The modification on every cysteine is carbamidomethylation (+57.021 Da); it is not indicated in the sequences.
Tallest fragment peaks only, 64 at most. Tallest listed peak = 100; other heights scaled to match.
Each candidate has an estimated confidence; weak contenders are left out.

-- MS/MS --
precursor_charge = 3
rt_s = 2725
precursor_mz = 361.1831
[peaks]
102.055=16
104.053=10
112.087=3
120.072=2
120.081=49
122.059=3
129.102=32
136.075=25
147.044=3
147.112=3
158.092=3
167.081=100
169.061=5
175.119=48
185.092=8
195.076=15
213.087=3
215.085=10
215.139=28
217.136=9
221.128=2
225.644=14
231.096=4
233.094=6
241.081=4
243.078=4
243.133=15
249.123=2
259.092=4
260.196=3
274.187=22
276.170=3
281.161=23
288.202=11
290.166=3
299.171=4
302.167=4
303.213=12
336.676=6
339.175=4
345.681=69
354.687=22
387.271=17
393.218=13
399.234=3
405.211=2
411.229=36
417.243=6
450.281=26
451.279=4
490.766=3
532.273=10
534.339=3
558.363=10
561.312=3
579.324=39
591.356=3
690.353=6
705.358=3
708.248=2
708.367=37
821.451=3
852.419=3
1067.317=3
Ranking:
* EMLEEFKR (confident)
PTMs: none
Formula: C47H76N12O15S
Precursor mass error: +0.1 ppm
Matched intensity: 58%
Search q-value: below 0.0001
Protein match: Signal recognition particle 54 kDa protein (AXG93_461s1210, A0A176VDV4)
Species: Marchantia polymorpha
Observed mass: 1080.527 Da
Fragment annotation:
m/z 175.12: y1
m/z 303.21: y2
m/z 450.28: y3
m/z 225.64: y3++
m/z 579.32: y4
m/z 290.17: y4++
m/z 708.37: y5
m/z 354.69: y5++
m/z 821.45: y6
m/z 411.23: y6++
m/z 158.09: y1-NH3
m/z 561.31: y4-H2O
m/z 281.16: y4-H2O++
m/z 690.35: y5-H2O
m/z 345.68: y5-H2O++
m/z 243.08: b2-H2O
m/z 102.06: a1
m/z 233.09: a2
m/z 215.14: internal LE-CO
m/z 231.10: internal EE-CO
m/z 241.08: internal EE-H2O
m/z 243.13: internal LE
m/z 259.09: internal EE
m/z 276.17: internal FK
m/z 405.21: internal EFK
m/z 104.05: Imm-M
m/z 112.09: Imm-R-NH3
m/z 120.08: Imm-F

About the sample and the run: Species: Marchantia polymorpha. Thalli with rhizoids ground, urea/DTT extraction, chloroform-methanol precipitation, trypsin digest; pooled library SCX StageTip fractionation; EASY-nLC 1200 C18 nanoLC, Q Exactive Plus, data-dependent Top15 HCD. Recorded for this sample: run type: fraction series; material: thallus with rhizoids; pooled conditions: Tak-1, Tak-2, Mpfer-1, Mpmri-1; extract: strong cation exchange fractionation; fraction: SCX fraction 8. enzyme=trypsin. Note that the data were acquired on Q Exactive Plus with HCD fragmentation.